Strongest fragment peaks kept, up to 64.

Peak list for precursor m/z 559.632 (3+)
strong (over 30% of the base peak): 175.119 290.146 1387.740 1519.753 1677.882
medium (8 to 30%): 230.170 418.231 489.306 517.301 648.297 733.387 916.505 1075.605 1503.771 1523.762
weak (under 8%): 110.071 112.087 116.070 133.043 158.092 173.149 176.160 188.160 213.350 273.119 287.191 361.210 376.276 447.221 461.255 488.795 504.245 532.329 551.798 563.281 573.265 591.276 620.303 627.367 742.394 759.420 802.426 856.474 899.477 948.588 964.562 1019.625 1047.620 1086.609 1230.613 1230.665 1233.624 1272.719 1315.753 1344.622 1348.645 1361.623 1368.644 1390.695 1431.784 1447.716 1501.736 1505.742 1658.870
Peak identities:
- 112.087: immonium R-NH3
- 133.043: immonium C(cam)
- 158.092: y1-NH3
- 175.119: y1
- 230.170: tag ion
- 273.119: y2-NH3
- 287.191: b1
- 290.146: y2
- 447.221: b2
- 504.245: b3
- 563.281: a4
- 573.265: b4-H2O
- 591.276: b4
- 620.303: a5
- 627.367: internal-PGK[+229.1629]N[+0.9840]
- 648.297: b5
- 742.394: internal-PGK[+229.1629]N[+0.9840]D
- 802.426: y5-NH3
- 899.477: y6-NH3
- 916.505: y6
- 1086.609: y8
- 1230.665: y10
- 1272.719: b9
- 1387.740: b10
- 1390.695: y11
Ranked matches:
1. [+229.1629]-GC[+57.0215]GSGLPGK[+229.1629]N[+0.9840]DR | 0.99
Elemental formula: C63[13C]8H119N19[15N]2O23S
Share of listed intensity explained: 40%
Bond coverage: 9 of 11
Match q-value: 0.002
Source protein: Ly6/PLAUR domain-containing protein 3 (LYPD3, O95274)
Position in protein: 81-92
Protein's organism: Homo sapiens
Residues whose order the peaks leave open: P7-K9

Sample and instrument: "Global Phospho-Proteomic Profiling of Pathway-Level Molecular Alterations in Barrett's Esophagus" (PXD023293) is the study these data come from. Origin (species): Homo sapiens. The sample: material: esophageal biopsy; multiplexed: Barrett's esophagus, paired adjacent normal and non-Barrett's control biopsies. Digestion enzyme: trypsin. What were the spectra measured on? Q Exactive HF-X. Processing: isotope clusters collapsed and converted to charge 1; other peaks left as measured.